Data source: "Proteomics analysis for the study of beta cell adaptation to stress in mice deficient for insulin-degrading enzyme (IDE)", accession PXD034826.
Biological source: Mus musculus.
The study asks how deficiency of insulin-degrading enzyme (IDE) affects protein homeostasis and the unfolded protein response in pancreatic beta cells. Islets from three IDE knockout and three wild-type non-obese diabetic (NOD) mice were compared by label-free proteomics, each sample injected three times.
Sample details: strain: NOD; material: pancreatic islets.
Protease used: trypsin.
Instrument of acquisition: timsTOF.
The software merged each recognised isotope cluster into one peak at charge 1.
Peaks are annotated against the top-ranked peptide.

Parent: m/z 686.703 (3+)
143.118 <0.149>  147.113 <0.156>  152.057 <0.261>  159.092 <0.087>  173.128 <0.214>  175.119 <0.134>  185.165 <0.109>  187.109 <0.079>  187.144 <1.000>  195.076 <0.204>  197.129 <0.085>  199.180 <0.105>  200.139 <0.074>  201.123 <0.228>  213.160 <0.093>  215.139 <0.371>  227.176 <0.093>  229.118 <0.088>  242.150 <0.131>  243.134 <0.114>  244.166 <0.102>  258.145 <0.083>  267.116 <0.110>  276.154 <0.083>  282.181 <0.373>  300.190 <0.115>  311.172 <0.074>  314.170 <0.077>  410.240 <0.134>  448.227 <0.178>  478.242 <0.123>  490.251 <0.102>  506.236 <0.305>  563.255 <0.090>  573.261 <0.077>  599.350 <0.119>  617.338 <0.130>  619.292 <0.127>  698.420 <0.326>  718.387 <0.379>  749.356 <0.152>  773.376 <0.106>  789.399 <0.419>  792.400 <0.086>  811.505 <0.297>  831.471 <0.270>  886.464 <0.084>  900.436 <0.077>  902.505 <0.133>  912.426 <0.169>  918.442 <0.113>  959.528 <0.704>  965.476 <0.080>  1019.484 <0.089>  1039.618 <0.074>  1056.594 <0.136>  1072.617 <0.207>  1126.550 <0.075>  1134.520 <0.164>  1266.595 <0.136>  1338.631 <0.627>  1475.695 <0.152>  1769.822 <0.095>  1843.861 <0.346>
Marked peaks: 147.113 is y1; 276.154 is y2; 490.251 is y4; 619.292 is y5; 789.399 is y7; 918.442 is y8; 1019.484 is y9; 1134.520 is y10; 200.139 is b2; 599.350 is b6; 698.420 is b7; 811.505 is b8; 1039.618 is b10; 258.145 is y2-H2O; 900.436 is y8-H2O
What it could be:
#1 KAGQTLVLLDTEGLEDVEK (99%)
PTMs: none | Matched intensity: 20% | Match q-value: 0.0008